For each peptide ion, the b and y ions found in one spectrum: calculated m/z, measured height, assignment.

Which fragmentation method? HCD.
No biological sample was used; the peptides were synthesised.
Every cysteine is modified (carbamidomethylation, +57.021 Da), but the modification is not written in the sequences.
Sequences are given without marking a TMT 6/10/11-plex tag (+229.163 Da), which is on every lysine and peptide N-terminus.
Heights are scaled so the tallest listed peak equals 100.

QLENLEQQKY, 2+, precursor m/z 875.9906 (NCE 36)
358.229:100 (b1)
471.313:40 (b2)
539.339:45 (y2)
600.355:55 (b3)
667.398:32 (y3)
697.380:4 (y9++)
714.398:76 (b4)
785.454:17 (b9++)
795.456:41 (y4)
827.482:41 (b5)
924.499:35 (y5)
956.525:55 (b6)
1037.583:20 (y6)
1084.584:34 (b7)
1151.626:26 (y7)
1212.642:26 (b8)
1280.668:20 (y8)
1393.752:27 (y9)

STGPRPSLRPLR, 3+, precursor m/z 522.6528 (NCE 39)
175.119:77 (y1)
317.202:15 (b1)
364.716:100 (b5++)
385.256:31 (y3)
413.243:6 (b6++)
418.250:25 (b2)
419.767:13 (y7++)
456.759:12 (b7++)
475.271:92 (b3)
513.301:15 (b8++)
591.351:15 (b9++)
639.878:13 (b10++)
696.420:69 (b11++)
838.526:27 (y7)

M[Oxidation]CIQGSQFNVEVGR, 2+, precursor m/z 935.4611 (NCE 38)
175.119:92 (y1)
232.140:36 (y2)
331.209:100 (y3)
377.206:22 (b1)
460.251:42 (y4)
537.236:11 (b2)
559.320:42 (y5)
650.320:14 (b3)
673.363:22 (y6)
778.379:14 (b4)
820.431:28 (y7)
1092.543:50 (y10)
1220.602:36 (y11)
1333.686:25 (y12)
1493.717:17 (y13)